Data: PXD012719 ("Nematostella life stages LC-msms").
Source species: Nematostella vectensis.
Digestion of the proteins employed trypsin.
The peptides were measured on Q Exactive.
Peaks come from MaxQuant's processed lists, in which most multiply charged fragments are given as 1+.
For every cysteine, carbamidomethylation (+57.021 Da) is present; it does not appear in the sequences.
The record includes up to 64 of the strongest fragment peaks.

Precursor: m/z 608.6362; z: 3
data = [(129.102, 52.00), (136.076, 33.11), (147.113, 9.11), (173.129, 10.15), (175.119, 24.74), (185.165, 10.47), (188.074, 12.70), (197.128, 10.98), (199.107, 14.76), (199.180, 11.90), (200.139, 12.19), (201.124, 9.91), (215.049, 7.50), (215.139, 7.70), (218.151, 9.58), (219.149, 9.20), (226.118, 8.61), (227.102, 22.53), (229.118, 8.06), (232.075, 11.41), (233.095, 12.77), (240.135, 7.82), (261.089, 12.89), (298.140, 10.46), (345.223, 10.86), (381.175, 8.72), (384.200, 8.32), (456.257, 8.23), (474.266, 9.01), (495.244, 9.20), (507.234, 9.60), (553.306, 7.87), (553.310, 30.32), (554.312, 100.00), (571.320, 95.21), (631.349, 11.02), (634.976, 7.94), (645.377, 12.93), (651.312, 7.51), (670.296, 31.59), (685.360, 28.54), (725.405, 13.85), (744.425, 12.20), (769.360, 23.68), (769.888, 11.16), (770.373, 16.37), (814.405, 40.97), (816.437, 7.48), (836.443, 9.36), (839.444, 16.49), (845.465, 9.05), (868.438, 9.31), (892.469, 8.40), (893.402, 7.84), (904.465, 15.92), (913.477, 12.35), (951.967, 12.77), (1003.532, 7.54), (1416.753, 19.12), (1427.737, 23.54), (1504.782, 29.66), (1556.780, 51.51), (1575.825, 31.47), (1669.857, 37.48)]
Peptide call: AGPWTPEATVENPEAVR (0.99)
Modified residues: none
Elemental formula: C80H122N22O27
Precursor error: +1.0 ppm
Bonds covered: 8 of 16
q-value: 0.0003
Protein: Hcy-binding domain-containing protein (NEMVEDRAFT_v1g236455, A7RLS1)
Protein positions: 35-51
Species: Nematostella vectensis
Labelled peaks:
  175.119 y1+
  226.118 b3+
  298.140 PEA internal
  345.223 y3+
  456.257 y4-H2O+
  474.266 y4+
  553.310 y5-H2O+
  571.320 y5+
  685.360 y6+
  814.405 y7+
  913.477 y8+